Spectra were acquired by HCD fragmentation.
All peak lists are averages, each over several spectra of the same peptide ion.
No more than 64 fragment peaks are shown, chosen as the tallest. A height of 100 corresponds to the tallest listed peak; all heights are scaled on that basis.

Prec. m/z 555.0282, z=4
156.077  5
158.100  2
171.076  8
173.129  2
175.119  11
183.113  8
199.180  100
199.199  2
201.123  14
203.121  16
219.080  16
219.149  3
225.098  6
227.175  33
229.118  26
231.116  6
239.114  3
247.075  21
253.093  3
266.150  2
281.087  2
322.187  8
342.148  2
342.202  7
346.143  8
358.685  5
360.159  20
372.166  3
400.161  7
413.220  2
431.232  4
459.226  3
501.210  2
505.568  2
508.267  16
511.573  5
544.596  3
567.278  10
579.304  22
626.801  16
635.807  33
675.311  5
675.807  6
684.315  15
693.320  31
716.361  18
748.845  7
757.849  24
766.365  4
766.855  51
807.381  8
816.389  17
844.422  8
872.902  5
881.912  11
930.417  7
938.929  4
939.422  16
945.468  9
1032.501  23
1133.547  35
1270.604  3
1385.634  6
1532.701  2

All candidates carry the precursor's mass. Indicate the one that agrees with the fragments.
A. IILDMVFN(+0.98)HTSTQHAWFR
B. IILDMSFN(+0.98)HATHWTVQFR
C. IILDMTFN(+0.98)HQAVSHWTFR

A, IILDMVFN(+0.98)HTSTQHAWFR. Counting the matched b and y ions gives 23 for A, 7 for B and 7 for C.

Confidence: near certain, 99%
Assigned peaks:
| m/z | ion |
|---|---|
| 175.119 | y(1) |
| 322.187 | y(2) |
| 508.267 | y(3) |
| 579.304 | y(4) |
| 716.361 | y(5) |
| 358.685 | y(5)^2 |
| 844.422 | y(6) |
| 945.468 | y(7) |
| 1032.501 | y(8) |
| 1133.547 | y(9) |
| 567.278 | y(9)^2 |
| 1270.604 | y(10) |
| 635.807 | y(10)^2 |
| 1385.634 | y(11) |
| 693.320 | y(11)^2 |
| 1532.701 | y(12) |
| 766.855 | y(12)^2 |
| 511.573 | y(12)^3 |
| 816.389 | y(13)^2 |
| 544.596 | y(13)^3 |
| 881.912 | y(14)^2 |
| 939.422 | y(15)^2 |
| 227.175 | b(2) |
| 626.801 | y(10)-H2O^2 |
| 684.315 | y(11)-H2O^2 |
| 757.849 | y(12)-H2O^2 |
| 807.381 | y(13)-H2O^2 |
| 872.902 | y(14)-H2O^2 |
| 930.417 | y(15)-H2O^2 |
| 199.180 | a(2) |
| 201.123 | LD-CO internal |
| 203.121 | MV-CO internal |
| 219.080 | DM-CO internal |
| 225.098 | N(+0.98)H-CO internal |
| 229.118 | LD internal |
| 231.116 | MV internal |
| 239.114 | HT internal |
| 247.075 | DM internal |
| 253.093 | N(+0.98)H internal |
| 342.202 | ILD internal |
| 346.143 | DMV internal |
| 360.159 | LDM internal |
| 400.161 | FN(+0.98)H internal |
| 459.226 | LDMV internal |
| 501.210 | FN(+0.98)HT internal |